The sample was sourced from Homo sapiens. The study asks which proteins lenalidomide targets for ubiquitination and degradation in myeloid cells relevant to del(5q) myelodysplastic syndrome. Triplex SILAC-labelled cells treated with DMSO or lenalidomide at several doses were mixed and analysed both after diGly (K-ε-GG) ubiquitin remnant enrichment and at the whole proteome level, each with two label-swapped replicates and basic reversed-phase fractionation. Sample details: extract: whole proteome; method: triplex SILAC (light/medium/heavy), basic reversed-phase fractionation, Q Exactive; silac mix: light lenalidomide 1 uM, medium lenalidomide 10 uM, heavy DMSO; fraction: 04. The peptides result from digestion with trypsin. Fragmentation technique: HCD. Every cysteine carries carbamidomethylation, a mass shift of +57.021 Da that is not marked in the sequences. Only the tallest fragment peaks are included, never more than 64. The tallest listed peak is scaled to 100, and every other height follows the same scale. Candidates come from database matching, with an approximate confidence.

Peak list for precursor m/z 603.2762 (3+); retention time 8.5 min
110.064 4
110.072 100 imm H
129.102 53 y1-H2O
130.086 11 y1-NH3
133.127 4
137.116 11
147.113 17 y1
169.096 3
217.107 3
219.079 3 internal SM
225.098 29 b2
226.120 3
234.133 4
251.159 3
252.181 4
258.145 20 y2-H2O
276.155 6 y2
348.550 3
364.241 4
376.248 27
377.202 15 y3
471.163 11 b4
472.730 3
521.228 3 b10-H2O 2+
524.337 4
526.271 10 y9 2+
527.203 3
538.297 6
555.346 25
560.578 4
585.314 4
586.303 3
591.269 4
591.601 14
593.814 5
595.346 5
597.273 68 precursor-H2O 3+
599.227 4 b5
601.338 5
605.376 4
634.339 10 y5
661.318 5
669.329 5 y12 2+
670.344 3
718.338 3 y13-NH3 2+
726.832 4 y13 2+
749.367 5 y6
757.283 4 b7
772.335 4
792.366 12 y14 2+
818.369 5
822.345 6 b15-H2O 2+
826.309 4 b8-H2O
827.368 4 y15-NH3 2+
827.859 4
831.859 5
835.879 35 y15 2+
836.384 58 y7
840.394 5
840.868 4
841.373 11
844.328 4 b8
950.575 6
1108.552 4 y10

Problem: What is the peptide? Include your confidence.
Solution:
1) HSMDQTGSKSDKETEK: 0.99

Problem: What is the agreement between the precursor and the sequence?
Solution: The calculated m/z equals 603.2757; accordingly, the error equals +0.8 ppm.